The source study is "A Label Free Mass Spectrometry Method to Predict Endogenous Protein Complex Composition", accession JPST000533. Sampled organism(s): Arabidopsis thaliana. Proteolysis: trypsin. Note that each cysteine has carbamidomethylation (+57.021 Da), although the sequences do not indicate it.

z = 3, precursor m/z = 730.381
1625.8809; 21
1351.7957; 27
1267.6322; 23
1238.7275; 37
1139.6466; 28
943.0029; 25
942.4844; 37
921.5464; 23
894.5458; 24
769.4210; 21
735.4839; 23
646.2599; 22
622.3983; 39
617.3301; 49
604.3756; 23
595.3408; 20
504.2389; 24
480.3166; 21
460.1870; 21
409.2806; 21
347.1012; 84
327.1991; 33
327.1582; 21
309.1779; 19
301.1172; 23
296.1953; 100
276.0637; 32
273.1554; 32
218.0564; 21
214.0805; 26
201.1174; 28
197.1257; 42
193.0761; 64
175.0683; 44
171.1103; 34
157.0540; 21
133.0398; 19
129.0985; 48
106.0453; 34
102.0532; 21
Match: IGSSSGKPTKPVVIADCGEISS (highly likely, 90%)
Calculated monoisotopic mass: 2188.1045 Da | Intensity explained: 39% | Bonds covered: 7 of 21 | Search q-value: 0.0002 | Protein's organism: Arabidopsis thaliana | Measured neutral mass: 2188.121 Da | Order not shown by the fragments: I1-G2, S3-K7, P8-V12, A15-D16, C17-E19, I20-S22
Annotation: 171.1103 b2 | 175.0683 y2-H2O | 273.1554 int SGK | 347.1012 int ADC | 409.2806 int PVVI | 460.1870 int IADC | 480.3166 int PVVIA | 617.3301 b7 | 622.3983 int PTKPVV | 769.4210 b16++ | 942.4844 b19++ | 1139.6466 b12 | 1238.7275 b13 | 1351.7957 b14